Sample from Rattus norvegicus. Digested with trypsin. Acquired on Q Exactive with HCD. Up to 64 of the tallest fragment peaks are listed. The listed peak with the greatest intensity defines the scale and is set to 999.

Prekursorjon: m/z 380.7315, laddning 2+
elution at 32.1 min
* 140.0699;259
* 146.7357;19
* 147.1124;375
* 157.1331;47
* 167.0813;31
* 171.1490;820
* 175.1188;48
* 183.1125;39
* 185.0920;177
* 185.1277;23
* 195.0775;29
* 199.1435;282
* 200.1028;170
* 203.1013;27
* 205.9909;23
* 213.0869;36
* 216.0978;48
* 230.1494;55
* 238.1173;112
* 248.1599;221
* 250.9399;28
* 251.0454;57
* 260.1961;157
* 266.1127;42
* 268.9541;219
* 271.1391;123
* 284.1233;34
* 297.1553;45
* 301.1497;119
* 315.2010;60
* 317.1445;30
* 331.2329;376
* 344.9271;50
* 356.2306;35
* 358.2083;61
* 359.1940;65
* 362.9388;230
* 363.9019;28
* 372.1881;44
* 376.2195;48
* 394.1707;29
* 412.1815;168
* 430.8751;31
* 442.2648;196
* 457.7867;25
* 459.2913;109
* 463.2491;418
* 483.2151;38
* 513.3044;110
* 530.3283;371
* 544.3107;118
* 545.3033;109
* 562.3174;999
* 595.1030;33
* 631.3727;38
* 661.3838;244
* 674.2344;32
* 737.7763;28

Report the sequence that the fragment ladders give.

In neutral form, the 2+ precursor at m/z 380.7315 has a mass of 759.448 Da.

Reading from the C-terminal end, the y series starts at water plus a proton (19.018):
y1 147.1124: +128.0946 = K
y2 248.1599: +101.0475 = T
y3 376.2195: +128.0596 = Q
y4 463.2491: +87.0296 = S
y5 562.3174: +99.0683 = V
y6 661.3838: +99.0664 = V
How far from the last y ion to MH+? 99.07 = V

Here is the b series, read from the N-terminus and starting from a proton (1.007):
b2 199.1435: +198.1362 = a gap consistent with V + V
b(n) 513.3044: +314.1609 = possibly K + W (order not shown)
From the final b ion to the whole peptide (MH+ minus water): 229.14 = possibly K + T (order not shown)

VVVSQTK is the matched peptide, and its calculated mass is 759.449 Da.

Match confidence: 99%
Annotated peaks: 147.1124 (y1), 171.1490 (a2), 199.1435 (b2), 216.0978 (internal SQ), 230.1494 (y2-H2O), 248.1599 (y2), 317.1445 (internal SQT), 358.2083 (y3-H2O), 359.1940 (y3-NH3), 376.2195 (y3), 463.2491 (y4), 513.3044 (b5), 544.3107 (y5-H2O), 562.3174 (y5), 661.3838 (y6)